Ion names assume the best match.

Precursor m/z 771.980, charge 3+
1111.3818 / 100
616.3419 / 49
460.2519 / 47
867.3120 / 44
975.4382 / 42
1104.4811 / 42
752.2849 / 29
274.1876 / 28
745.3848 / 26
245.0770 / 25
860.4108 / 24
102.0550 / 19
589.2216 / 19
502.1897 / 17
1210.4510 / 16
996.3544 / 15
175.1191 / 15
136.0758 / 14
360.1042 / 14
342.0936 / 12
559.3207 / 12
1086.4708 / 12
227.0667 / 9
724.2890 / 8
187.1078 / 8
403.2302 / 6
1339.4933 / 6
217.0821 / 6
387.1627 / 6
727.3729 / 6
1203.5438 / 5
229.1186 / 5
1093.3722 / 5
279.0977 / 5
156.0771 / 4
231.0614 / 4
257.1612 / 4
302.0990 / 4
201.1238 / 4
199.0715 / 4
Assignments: 175.1191 [y1], 274.1876 [y2], 403.2302 [y3], 460.2519 [y4], 559.3207 [y5], 616.3419 [y6], 745.3848 [y7], 860.4108 [y8], 975.4382 [y9], 1104.4811 [y10], 1203.5438 [y11], 387.1627 [b3], 502.1897 [b4], 589.2216 [b5], 752.2849 [b6], 867.3120 [b7], 996.3544 [b8], 1111.3818 [b9], 1210.4510 [b10], 1339.4933 [b11], 257.1612 [y2-NH3], 727.3729 [y7-H2O], 1086.4708 [y10-H2O], 1093.3722 [b9-H2O], 724.2890 [a6], 201.1238 [int VE-CO], 217.0821 [int DE-CO], 227.0667 [int DE-H2O], 229.1186 [int VE], 231.0614 [int DD], 245.0770 [int DE], 279.0977 [int YD], 302.0990 [int DEG], 342.0936 [int DED-H2O], 360.1042 [int DED], 102.0550 [imm. E], 136.0758 [imm. Y]
Best candidate: RDDDSYDEDVEDDEGVGEVR, 0.99
Modifications: none
Calculated monoisotopic mass: 2312.9153 Da
Matched intensity: 98%
Stretches of unproven order: R1-D3

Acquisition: The digestion used trypsin. Method used for fragmentation: HCD.